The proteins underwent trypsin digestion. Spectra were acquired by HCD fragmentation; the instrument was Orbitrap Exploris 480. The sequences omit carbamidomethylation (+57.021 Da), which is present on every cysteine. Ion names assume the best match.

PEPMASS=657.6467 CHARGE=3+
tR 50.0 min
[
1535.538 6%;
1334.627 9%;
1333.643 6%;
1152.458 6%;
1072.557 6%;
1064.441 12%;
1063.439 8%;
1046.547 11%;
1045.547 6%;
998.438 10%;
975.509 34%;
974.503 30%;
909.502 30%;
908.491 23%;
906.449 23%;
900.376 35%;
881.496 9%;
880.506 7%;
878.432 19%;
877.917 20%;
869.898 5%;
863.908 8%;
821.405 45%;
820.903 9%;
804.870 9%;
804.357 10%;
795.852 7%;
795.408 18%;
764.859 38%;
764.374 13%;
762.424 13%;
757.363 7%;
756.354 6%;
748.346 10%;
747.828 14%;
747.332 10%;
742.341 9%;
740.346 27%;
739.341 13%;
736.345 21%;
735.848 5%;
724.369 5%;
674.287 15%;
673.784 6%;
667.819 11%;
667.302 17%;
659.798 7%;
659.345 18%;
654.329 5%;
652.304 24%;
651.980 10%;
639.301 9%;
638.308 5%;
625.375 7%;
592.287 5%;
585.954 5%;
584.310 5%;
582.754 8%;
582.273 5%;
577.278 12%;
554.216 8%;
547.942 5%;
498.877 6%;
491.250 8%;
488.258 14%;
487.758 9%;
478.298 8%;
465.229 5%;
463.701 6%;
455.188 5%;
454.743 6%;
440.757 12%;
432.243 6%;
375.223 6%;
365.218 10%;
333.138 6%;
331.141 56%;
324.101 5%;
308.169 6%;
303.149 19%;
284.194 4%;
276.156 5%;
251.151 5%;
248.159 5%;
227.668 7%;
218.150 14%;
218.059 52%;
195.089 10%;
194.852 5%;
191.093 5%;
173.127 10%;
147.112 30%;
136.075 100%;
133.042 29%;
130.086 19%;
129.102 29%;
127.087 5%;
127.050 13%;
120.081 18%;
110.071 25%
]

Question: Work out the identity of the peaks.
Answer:
147.112  y1
218.150  y2
365.218  y3
478.298  y4
625.375  y5
762.424  y6
974.503  y8
487.758  y8++
1045.547  y9
1333.643  y11
735.848  y12++
764.374  y13++
820.903  y14++
218.059  b2
331.141  b3
638.308  b6
463.701  b8++
673.784  b12++
747.332  b13++
129.102  y1-H2O
130.086  y1-NH3
455.188  b8-NH3++
133.042  a1
303.149  a3
651.980  precursor-NH3+++
284.194  int(GIL)
308.169  int(LGH)
757.363  int(PDHFLF)
110.071  H immonium
120.081  F immonium
747.828  b13++ 13C
975.509  y8 13C

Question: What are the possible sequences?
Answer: {"CGILGHCQAPDHFLFAK": 0.99}

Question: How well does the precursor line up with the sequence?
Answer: m/z calculated: 657.6503. Resulting error: -5.5 ppm.

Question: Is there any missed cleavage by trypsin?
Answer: No, none.

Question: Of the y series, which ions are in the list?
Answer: y1, y2, y3, y4, y5, y6, y8, y9, y11, y12, y13 and y14.